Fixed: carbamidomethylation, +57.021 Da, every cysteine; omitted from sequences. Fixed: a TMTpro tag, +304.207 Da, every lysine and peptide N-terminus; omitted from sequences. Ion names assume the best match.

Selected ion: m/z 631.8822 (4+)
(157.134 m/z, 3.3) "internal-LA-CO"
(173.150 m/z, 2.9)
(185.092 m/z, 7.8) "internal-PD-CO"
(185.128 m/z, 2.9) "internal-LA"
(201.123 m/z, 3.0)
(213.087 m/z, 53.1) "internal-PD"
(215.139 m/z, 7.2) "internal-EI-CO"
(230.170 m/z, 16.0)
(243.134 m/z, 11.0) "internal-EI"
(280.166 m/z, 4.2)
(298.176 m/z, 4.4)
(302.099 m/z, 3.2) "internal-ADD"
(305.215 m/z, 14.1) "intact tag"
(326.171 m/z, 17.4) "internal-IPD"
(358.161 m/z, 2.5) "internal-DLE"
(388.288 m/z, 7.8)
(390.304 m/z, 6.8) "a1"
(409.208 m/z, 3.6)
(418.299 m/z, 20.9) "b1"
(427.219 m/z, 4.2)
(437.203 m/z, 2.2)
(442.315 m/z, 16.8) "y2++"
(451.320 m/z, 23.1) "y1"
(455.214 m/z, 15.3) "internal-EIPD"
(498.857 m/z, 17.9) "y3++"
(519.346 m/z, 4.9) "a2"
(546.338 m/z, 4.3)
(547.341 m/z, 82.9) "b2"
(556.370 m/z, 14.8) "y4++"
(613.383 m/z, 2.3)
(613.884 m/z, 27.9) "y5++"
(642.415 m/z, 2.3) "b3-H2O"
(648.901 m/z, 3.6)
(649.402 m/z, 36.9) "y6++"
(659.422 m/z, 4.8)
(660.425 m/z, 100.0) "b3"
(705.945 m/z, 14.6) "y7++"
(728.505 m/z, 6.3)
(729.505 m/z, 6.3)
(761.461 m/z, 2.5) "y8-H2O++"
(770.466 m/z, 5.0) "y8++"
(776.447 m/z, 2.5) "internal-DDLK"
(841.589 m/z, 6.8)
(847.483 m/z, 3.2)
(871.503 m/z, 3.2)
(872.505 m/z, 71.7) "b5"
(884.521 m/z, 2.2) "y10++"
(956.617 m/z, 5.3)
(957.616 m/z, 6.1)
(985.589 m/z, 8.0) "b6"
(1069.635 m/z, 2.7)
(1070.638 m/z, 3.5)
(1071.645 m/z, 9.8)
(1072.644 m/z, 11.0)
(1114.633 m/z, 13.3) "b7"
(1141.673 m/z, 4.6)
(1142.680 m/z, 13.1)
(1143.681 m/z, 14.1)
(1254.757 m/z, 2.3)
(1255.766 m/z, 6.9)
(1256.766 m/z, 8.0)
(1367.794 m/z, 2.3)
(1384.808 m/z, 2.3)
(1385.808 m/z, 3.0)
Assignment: IEIPDLELADDLKK - almost certain, 99%
PTMs: only the fixed ones
Molecular formula: C96[13C]21H197N19[15N]6O34
Theoretical neutral mass: 2523.4981 Da
Error: +0.6 ppm
Residues the ladder does not order: none

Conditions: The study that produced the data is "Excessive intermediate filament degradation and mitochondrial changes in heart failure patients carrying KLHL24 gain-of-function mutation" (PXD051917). Derived from Homo sapiens. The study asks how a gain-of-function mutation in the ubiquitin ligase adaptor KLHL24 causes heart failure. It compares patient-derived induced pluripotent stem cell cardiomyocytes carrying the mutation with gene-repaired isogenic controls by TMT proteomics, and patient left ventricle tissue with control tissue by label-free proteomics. Protease used: trypsin. Run on Orbitrap Exploris 480, fragmented with HCD.